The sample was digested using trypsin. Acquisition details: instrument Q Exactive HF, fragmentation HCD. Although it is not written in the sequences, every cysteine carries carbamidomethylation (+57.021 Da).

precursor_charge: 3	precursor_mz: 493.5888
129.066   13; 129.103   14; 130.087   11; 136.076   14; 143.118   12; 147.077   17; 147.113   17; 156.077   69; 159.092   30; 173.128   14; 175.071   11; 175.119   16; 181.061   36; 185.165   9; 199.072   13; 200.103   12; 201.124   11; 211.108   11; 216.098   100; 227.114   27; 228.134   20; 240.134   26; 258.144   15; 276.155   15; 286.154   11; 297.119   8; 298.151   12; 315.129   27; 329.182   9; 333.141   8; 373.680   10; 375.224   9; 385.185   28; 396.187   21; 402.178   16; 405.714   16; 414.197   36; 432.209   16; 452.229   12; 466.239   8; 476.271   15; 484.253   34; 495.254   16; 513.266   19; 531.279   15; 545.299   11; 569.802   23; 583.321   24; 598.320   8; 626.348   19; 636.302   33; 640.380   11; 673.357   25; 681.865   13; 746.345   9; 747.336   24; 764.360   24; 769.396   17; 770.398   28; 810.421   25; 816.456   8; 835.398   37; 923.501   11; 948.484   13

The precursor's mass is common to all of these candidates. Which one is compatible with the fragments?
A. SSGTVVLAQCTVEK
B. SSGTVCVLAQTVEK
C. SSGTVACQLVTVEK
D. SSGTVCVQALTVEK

The peptide is SSGTVVLAQCTVEK (A).

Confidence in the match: confident, 99%
Identified fragments: 129.103 -> y1-H2O | 130.087 -> y1-NH3 | 147.077 -> a2 | 147.113 -> y1 | 175.071 -> b2 | 258.144 -> y2-H2O | 276.155 -> y2 | 315.129 -> b4-H2O | 333.141 -> b4 | 373.680 -> y6-H2O^2 | 375.224 -> y3 | 414.197 -> b5-H2O | 432.209 -> b5 | 476.271 -> y4 | 513.266 -> b6-H2O | 531.279 -> b6 | 626.348 -> b7-H2O | 636.302 -> y5 | 746.345 -> y6-H2O | 747.336 -> y6-NH3 | 764.360 -> y6 | 835.398 -> y7 | 948.484 -> y8